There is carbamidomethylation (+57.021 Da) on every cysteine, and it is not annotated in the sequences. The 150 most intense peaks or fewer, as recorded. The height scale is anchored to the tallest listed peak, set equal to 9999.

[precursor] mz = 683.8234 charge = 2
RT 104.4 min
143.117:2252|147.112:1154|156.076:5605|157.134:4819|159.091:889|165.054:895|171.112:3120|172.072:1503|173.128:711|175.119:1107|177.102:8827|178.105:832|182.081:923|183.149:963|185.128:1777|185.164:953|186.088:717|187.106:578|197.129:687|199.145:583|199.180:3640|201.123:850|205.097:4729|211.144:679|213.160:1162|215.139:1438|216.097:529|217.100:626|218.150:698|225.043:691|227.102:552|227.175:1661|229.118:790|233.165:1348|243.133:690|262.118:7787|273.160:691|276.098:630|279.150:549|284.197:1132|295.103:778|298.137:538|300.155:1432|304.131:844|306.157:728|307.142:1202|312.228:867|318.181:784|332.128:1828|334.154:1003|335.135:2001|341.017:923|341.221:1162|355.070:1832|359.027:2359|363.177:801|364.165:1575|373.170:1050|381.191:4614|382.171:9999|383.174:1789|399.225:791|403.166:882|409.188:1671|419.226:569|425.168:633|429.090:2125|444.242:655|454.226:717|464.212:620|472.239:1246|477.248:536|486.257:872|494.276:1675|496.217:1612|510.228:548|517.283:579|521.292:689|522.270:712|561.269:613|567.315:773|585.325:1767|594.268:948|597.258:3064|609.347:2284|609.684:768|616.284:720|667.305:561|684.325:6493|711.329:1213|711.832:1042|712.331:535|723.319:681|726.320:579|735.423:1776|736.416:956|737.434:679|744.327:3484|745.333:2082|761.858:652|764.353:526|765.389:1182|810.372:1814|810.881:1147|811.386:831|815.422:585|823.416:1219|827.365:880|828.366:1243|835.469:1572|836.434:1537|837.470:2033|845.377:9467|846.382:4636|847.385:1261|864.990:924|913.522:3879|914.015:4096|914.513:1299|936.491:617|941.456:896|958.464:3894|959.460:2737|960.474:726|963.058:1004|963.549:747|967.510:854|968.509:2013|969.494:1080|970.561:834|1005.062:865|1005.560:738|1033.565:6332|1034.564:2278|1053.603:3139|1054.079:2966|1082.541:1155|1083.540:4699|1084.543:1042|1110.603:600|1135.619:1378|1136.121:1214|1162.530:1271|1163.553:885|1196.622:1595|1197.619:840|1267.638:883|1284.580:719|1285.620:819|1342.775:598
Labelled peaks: 156.08 = y1 +H, 382.17 = y3 +PE, 496.22 = y4 +N, 597.26 = y5 +T, 744.33 = y6 +F, 845.38 = y7 +T, 958.46 = y8 +I, 1162.53 = y10 +GF, 205.10 = b2 +GF, 262.12 = b3 +G, 409.19 = b4 +F, 522.27 = b5 +I, 1082.54 = b10, 364.17 = y3-H2O, 726.32 = y6-H2O, 827.37 = y7-H2O, 177.10 = a2, 381.19 = a4, 494.28 = a5, 318.18 = int(GFI), 419.23 = int(GFIT), 464.21 = int(TFTN), 178.11 = a2+i, 383.17 = y3+i, 745.33 = y6+i, 846.38 = y7+i, 847.39 = y7+2i, 959.46 = y8+i
Best candidate: GFGFITFTNPEH 0.99
Modifications: none | Chemical formula: C65H87N15O18 | Theoretical neutral mass: 1365.6354 Da | Bond coverage: 10 of 11 | Precursor neutral mass: 1365.632 Da | Order not fixed by the main ion series: G1-F2

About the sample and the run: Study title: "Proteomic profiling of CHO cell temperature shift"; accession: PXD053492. Sample source (organism): Cricetulus griseus. Sample conditions: strain: CHO-K1 (monoclonal antibody producing); material: cells; medium: SFM-II; treatment: temperature shift to 31 °C. The digesting enzyme was trypsin. Instrument: Orbitrap Eclipse, HCD.